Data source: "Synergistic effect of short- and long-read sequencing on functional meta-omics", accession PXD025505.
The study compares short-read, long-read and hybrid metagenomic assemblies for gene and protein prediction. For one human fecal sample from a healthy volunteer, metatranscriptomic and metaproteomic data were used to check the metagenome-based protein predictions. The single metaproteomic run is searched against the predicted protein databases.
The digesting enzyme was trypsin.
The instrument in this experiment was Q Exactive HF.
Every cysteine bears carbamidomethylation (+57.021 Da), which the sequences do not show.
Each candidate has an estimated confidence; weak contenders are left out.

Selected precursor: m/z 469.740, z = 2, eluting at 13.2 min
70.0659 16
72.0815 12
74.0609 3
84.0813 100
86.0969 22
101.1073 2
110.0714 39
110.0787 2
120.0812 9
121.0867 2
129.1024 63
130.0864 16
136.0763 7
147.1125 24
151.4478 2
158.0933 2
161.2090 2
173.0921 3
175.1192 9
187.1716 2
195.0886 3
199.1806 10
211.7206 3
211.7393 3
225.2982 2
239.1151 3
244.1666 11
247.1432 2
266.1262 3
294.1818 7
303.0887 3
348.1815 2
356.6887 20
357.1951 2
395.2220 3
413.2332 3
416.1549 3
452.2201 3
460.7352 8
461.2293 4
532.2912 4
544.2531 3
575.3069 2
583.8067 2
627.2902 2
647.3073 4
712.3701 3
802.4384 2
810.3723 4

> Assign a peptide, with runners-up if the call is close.
KYDHTFK [99%]

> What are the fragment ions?
  147.11 y1
  294.18 y2
  395.22 y3
  532.29 y4
  647.31 y5
  810.37 y6
  544.25 b4
  129.10 y1-H2O
  130.09 y1-NH3
  627.29 b5-H2O
  101.11 a1
  460.74 p-H2O++
  461.23 p-NH3++
  416.15 internal YDH
  74.06 T immonium
  84.08 K-NH3 immonium
  110.07 H immonium
  120.08 F immonium
  136.08 Y immonium

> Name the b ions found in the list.
b4.